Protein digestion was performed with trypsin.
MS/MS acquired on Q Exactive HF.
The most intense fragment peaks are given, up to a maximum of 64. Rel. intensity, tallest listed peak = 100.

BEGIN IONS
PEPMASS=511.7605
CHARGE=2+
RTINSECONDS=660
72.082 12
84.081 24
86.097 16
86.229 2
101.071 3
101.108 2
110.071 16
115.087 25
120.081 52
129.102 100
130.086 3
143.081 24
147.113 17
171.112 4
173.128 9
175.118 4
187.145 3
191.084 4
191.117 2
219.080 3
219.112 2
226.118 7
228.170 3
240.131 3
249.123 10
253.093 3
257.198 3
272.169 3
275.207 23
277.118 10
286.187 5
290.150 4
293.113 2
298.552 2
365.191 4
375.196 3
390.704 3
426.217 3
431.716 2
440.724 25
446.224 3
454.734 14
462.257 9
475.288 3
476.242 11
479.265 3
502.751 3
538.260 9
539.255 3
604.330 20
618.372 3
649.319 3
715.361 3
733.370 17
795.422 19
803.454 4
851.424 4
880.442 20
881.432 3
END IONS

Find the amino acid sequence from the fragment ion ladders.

Neutral mass 1021.506 Da (precursor m/z 511.7605, 2+).

y-ion ladder, read starting at the C-terminus, from H2O plus a proton (19.018):
y1 147.113: +128.095 = K
y2 275.207: +128.094 = K
y4 475.288: +200.081 = a gap that could be A + E
y5 604.330: +129.042 = E
y6 733.370: +129.040 = E
y7 880.442: +147.072 = F
End of the y ladder to MH+: 142.07 = possibly A + A

b ladder from the N-terminus, baseline proton = 1.007:
b2 143.081: +142.074 = possibly A + A
b3 290.150: +147.069 = F

These steps get as far as {142.074}FEE{200.081}KK, leaving the gaps open.

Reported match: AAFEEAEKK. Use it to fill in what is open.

142.074: AA, 142.074 by calculation
200.081: AE, 200.080 by calculation
Calculated mass 1021.508 Da; observed 1021.506 Da.

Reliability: very high
What each peak is: imm K-NH3 at 84.081; imm K at 101.108; a2 at 115.087; imm F at 120.081; y1-H2O at 129.102; y1-NH3 at 130.086; b2 at 143.081; y1 at 147.113; internal AF-CO at 191.117; internal AF at 219.112; internal FE-CO at 249.123; y2-H2O at 257.198; y2 at 275.207; internal FE at 277.118; b3 at 290.150; y7-H2O^2+ at 431.716; y7^2+ at 440.724; y4 at 475.288; y8^2+ at 476.242; precursor-H2O^2+ at 502.751; y5 at 604.330; y6-H2O at 715.361; y6 at 733.370; y7 at 880.442